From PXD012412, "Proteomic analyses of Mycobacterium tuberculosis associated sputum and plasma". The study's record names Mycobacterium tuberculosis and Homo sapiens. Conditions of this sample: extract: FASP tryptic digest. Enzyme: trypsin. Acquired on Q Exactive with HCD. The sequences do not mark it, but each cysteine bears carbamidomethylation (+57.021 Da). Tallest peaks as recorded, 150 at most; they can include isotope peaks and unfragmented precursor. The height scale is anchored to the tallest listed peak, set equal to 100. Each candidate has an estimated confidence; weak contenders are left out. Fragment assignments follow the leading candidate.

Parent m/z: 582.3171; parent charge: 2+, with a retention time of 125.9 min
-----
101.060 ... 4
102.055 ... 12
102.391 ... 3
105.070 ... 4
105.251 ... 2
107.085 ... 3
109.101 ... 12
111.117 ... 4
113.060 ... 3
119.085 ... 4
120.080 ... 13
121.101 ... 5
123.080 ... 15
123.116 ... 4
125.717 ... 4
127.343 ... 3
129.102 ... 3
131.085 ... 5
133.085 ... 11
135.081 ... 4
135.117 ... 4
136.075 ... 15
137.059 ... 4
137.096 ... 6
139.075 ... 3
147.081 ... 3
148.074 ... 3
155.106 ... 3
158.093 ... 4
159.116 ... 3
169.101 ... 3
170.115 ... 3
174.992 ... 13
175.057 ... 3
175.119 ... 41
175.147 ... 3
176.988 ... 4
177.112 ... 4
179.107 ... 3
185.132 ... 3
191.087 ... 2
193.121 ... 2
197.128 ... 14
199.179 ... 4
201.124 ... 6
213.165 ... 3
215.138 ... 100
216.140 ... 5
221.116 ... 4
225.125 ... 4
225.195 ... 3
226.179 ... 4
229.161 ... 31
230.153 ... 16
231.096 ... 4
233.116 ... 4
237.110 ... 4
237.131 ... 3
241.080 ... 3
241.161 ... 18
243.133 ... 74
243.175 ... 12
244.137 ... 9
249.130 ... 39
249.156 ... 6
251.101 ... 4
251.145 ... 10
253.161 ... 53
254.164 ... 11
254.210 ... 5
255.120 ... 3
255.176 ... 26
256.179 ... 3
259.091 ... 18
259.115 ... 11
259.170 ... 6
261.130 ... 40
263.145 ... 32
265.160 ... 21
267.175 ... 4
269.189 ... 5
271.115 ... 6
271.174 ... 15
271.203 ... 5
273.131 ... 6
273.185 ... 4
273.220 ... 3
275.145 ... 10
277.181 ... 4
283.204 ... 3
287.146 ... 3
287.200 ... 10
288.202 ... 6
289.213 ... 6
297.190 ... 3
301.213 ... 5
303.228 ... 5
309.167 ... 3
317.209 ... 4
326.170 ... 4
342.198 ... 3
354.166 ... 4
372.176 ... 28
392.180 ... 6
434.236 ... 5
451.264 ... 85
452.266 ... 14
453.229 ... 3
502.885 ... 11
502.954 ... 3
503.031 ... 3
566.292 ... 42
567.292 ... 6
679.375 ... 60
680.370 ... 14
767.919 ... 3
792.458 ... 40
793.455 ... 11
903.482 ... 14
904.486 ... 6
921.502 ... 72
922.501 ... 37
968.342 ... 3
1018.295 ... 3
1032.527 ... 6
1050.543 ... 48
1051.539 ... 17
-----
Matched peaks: a2 = 215.138, y3 = 451.264, b2 = 243.133, y7 = 921.502, y5 = 679.375, y8 = 1050.543, y4 = 566.292, y1 = 175.119, y6 = 792.458, y7 isotope = 922.501, b3 = 372.176, internal-EE = 259.091, y8 isotope = 1051.539, immonium Y = 136.075, y2-NH3 = 271.174, y7-H2O = 903.482, y3 isotope = 452.266, immonium E = 102.055, y6 isotope = 793.455, b2 isotope = 244.137, y8-H2O = 1032.527, internal-LDY = 392.180, y7-H2O isotope = 904.486, y4 isotope = 567.292, a2 isotope = 216.140, y3-NH3 = 434.236, y1-NH3 = 158.093, b2-H2O = 225.125, b3-H2O = 354.166, internal-EE-CO = 231.096, internal-EE-H2O = 241.080
Shortlist: {"IEEILDYLR": "confident, 99%"}
Formula: C53H86N12O17
Theoretical neutral mass: 1162.6234 Da
Precursor mass error: -3.2 ppm
Intensity explained: 53%
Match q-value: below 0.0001
Protein match: Carbonic anhydrase 6 (CA6, P23280)
Residues: 296-304
Taxon: Homo sapiens
Order not shown by the fragments: Y7-L8